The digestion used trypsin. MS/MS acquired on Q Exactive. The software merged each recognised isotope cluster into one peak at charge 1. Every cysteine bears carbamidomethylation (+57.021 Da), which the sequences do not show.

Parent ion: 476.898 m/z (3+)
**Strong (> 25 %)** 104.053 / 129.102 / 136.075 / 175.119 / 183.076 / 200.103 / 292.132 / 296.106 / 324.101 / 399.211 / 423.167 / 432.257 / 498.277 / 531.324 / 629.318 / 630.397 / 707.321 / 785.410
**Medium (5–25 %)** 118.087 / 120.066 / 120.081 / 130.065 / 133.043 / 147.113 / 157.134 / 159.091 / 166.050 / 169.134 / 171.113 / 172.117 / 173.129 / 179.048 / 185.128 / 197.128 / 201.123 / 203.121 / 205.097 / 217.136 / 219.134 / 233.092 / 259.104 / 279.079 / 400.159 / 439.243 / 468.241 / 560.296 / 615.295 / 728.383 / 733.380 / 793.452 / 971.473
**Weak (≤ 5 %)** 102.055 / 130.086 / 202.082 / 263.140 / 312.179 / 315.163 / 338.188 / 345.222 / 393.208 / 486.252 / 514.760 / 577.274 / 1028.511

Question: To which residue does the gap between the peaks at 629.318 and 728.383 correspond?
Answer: That is a gap of 99.065, so it matches valine (V) (residue mass 99.068).

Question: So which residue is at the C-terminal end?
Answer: Arginine, R.

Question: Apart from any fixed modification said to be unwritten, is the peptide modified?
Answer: The answer is no.

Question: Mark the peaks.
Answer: {"imm M": 104.053, "imm W": 159.091, "y1": 175.119, "b2-NH3": 183.076, "b2": 200.103, "int. SNG": 259.104, "y2": 312.179, "y5++": 315.163, "y7++": 393.208, "y3": 399.211, "y8++": 486.252, "y4": 498.277, "y9++": 514.760, "y11++": 615.295, "y5": 629.318, "y6": 728.383, "y7": 785.410, "y9": 1028.511}

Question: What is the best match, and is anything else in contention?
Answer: AQSNGWGVMVSHR
Confidence in the match: 99%

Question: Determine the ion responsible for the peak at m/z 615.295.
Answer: m/z 615.295 is y11++: the last 11 residues (SNGWGVMVSHR), charge 2+.